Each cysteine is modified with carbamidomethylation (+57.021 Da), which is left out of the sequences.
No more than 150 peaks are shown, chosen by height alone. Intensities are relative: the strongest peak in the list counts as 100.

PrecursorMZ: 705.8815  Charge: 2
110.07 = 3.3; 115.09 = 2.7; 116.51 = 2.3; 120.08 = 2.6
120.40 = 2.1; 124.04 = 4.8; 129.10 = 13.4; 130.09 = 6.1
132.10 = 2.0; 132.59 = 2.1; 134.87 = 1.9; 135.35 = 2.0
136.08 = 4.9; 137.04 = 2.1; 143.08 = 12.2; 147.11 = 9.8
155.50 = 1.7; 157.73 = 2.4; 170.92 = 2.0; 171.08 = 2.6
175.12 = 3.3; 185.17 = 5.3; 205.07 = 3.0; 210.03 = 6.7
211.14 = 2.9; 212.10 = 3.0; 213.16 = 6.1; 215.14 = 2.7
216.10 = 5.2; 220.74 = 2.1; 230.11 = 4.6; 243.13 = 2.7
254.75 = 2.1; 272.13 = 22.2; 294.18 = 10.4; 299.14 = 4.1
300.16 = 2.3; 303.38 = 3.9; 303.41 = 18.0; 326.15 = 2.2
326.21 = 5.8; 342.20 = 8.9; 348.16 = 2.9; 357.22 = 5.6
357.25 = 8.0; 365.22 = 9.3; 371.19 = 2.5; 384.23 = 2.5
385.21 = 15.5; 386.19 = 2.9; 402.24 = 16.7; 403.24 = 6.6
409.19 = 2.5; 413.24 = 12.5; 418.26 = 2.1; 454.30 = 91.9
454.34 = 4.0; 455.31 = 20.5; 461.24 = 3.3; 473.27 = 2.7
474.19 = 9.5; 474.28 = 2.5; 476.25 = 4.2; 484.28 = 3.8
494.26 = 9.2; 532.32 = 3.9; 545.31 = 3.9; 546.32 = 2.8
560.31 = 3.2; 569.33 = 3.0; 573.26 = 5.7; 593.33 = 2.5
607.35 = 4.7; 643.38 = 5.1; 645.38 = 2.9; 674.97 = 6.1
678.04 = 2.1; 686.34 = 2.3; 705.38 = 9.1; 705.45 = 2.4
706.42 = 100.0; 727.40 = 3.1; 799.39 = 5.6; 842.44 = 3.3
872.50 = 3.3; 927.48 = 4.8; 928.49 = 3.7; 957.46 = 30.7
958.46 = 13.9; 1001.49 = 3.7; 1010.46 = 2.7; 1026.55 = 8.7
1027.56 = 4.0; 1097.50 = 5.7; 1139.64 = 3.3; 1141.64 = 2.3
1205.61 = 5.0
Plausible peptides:
  AAEIVKDDDPPIK, probability 99%
Modifications: none
Formula: C62H103N15O22
Calculated monoisotopic mass: 1409.7402 Da
Intensity explained: 48%
Measured neutral mass: 1409.748 Da
Peaks accounted for:
115.09 → a2
129.10 → y1-H2O
130.09 → y1-NH3
143.08 → b2
147.11 → y1
185.17 → int(IV-CO)
211.14 → int(PI)
213.16 → int(IV)
215.14 → int(EI-CO)
243.13 → int(EI)
272.13 → b3
342.20 → int(EIV)
357.22 → a4
357.25 → y3
385.21 → b4
413.24 → int(AEIV)
454.30 → y4
455.31 → y4 iso1
474.19 → int(KDDD)
484.28 → b5
569.33 → y5
727.40 → b7
799.39 → y7
842.44 → b8
927.48 → y8
928.49 → y8 iso1
957.46 → b9
958.46 → b9 iso1
1026.55 → y9
1027.56 → y9 iso1
1139.64 → y10

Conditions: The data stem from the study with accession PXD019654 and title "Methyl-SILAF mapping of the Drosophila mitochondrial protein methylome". The sample was taken from Drosophila melanogaster. Protein digestion was performed with trypsin. The fragments were produced by HCD.